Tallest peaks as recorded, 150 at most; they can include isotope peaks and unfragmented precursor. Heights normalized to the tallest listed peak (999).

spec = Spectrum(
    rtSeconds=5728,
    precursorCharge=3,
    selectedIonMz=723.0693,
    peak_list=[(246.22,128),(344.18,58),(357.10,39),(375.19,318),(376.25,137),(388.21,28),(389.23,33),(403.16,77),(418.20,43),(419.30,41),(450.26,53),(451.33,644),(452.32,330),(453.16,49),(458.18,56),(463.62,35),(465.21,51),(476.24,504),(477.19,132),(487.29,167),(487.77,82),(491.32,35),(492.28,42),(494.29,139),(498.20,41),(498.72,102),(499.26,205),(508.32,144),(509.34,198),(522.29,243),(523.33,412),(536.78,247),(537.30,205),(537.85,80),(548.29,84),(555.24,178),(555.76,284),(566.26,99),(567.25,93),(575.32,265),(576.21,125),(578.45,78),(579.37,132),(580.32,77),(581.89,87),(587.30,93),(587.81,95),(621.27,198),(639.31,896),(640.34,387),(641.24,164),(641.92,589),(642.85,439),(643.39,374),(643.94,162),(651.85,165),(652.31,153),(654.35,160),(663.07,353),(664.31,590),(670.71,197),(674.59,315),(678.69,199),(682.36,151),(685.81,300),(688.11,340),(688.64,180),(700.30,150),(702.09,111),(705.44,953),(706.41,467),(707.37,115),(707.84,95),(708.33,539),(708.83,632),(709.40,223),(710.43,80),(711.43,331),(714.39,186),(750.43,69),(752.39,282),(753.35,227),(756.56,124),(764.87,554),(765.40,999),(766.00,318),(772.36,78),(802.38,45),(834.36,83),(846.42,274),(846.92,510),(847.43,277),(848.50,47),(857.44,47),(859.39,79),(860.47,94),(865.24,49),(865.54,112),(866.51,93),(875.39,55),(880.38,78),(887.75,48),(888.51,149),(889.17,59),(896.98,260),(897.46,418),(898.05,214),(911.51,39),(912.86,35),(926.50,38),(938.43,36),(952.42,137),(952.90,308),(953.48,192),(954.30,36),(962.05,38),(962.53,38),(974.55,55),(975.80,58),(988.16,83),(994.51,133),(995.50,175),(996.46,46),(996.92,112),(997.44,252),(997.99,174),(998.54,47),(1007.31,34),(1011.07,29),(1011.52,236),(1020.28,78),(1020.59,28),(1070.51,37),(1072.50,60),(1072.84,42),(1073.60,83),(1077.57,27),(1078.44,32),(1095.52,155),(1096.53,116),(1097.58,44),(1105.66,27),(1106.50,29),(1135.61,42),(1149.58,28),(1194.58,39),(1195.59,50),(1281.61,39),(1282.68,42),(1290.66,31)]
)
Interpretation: [TMTpro]-GSVGTPGLVTELLYTEAR
How sure: 90%
Molecular formula: C90[13C]7H160N22[15N]2O31
Precursor mass error: +0.2 ppm
Bonds covered: 10 of 17
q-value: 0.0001
Taxon: Streptomyces formicae
Fragment annotation: b13 2+ = 765.40 | y5 = 639.31 | b12 2+ = 708.83 | b14 2+ = 846.92 | y4 = 476.24 | b15 2+ = 897.46 | y5 isotope = 640.34 | y3 = 375.19 | y6 = 752.39 | y7-H2O = 847.43 | b9 2+ = 536.78 | y5-H2O = 621.27 | b11 2+ = 651.85 | y11 2+ = 654.35 | y9 = 1095.52 | y8 = 994.51 | y4 isotope = 477.19 | y2 = 246.22 | y9 isotope = 1096.53 | y7 = 865.54 | b7 = 860.47 | b10 2+ or b4-H2O = 587.30 | b3 or y9 2+ = 548.29 | b9 = 1072.50 | y10 = 1194.58

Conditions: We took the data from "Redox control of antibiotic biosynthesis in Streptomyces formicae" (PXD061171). Sample organism: Streptomyces formicae. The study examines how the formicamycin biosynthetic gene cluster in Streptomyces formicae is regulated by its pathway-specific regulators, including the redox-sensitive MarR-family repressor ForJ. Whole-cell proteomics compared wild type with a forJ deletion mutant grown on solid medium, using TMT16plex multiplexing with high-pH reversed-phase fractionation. Enzyme: trypsin. Instrument = Orbitrap Eclipse; fragmentation = CID. Fragment m/z values are accurate only to about 0.5.